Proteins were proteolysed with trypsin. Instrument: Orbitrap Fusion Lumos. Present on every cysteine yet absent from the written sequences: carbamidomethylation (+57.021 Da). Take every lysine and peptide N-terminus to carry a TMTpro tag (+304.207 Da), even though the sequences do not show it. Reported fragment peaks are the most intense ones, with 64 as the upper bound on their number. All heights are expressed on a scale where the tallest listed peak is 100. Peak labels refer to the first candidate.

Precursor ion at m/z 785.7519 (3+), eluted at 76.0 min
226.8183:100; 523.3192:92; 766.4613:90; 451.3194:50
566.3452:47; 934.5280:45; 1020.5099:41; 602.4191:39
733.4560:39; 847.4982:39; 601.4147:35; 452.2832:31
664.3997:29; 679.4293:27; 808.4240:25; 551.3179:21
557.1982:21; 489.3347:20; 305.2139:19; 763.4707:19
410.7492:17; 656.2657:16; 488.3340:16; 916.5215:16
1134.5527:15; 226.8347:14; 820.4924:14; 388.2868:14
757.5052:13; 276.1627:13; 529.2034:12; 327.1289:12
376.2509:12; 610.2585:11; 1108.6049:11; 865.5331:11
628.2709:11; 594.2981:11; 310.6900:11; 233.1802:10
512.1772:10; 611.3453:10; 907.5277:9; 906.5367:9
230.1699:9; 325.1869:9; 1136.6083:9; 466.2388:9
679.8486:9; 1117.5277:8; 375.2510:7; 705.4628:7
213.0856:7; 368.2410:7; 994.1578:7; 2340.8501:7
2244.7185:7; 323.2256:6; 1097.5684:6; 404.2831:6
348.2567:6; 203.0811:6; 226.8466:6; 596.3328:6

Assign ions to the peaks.
466.24: y4
594.30: y5 +Q
808.42: y7 +TL
1020.51: y9 +PD
1134.55: y10 +N
404.28: b1 +V
551.32: b2 +M[+15.9949]
664.40: b3 +L
763.47: b4 +V
820.49: b5 +G
907.53: b6 +S
1108.60: b8 +SN
1117.53: y10-NH3
523.32: a2
325.19: int. LNP
327.13: int. NPD
305.21: whole tag

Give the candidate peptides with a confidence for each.
1) VM[+15.9949]LVGSSNLNPDTLQGSFR, 90%

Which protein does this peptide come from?
PLD phosphodiesterase domain-containing protein (Bd3603, Q6MHE6), residues 594 to 612.

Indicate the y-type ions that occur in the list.
y4, y5, y7, y9 and y10.

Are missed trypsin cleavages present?
None were missed.